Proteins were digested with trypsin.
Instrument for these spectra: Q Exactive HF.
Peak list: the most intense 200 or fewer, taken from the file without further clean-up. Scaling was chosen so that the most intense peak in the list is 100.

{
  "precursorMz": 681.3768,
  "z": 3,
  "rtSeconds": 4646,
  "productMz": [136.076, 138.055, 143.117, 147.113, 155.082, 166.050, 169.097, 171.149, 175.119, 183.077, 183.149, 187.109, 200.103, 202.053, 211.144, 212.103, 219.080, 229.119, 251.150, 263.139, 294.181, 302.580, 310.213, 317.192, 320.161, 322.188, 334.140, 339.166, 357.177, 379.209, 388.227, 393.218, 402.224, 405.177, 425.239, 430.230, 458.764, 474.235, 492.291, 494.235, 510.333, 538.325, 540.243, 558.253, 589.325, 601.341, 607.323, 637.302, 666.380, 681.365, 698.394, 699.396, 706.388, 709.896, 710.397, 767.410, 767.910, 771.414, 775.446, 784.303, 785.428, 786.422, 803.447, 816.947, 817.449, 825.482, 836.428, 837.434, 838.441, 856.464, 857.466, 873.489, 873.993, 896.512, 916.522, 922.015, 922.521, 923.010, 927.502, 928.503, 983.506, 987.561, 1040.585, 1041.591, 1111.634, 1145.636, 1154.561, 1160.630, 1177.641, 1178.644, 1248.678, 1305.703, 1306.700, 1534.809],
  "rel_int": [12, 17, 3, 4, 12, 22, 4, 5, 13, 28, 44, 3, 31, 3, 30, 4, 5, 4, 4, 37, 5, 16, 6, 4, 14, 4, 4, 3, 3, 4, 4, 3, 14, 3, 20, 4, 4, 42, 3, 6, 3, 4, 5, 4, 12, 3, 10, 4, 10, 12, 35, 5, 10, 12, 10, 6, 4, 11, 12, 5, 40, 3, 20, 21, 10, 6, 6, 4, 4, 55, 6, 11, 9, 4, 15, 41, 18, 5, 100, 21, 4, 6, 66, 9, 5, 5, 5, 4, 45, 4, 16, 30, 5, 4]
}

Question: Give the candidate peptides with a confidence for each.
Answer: AQPLVDLGAHLAASPNAVAAR
Match confidence: 0.99

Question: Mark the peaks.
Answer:
m/z 175.119: y1
m/z 317.192: y3
m/z 601.341: y6
m/z 698.394: y7
m/z 785.428: y8
m/z 393.218: y8^2+
m/z 856.464: y9
m/z 927.502: y10
m/z 1040.585: y11
m/z 1177.641: y12
m/z 589.325: y12^2+
m/z 1248.678: y13
m/z 1305.703: y14
m/z 709.896: y15^2+
m/z 767.410: y16^2+
m/z 816.947: y17^2+
m/z 873.489: y18^2+
m/z 922.015: y19^2+
m/z 200.103: b2
m/z 183.077: b2-NH3
m/z 183.149: internal-PL-CO
m/z 211.144: internal-PL
m/z 212.103: internal-PN
m/z 229.119: internal-DL
m/z 251.150: internal-HL
m/z 310.213: internal-PLV
m/z 322.188: internal-AHL
m/z 357.177: internal-DLGA
m/z 379.209: internal-LGAH
m/z 425.239: internal-PLVD
m/z 538.325: internal-PLVDL
m/z 699.396: y7 iso1
m/z 710.397: y15^2+ iso1
m/z 767.910: y16^2+ iso1
m/z 817.449: y17^2+ iso1
m/z 857.466: y9 iso1
m/z 873.993: y18^2+ iso1
m/z 922.521: y19^2+ iso1
m/z 928.503: y10 iso1
m/z 1041.591: y11 iso1
m/z 1178.644: y12 iso1
m/z 1306.700: y14 iso1

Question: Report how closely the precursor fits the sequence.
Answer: Computed m/z 681.3762, giving +0.8 ppm error.

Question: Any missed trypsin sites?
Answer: Zero missed sites.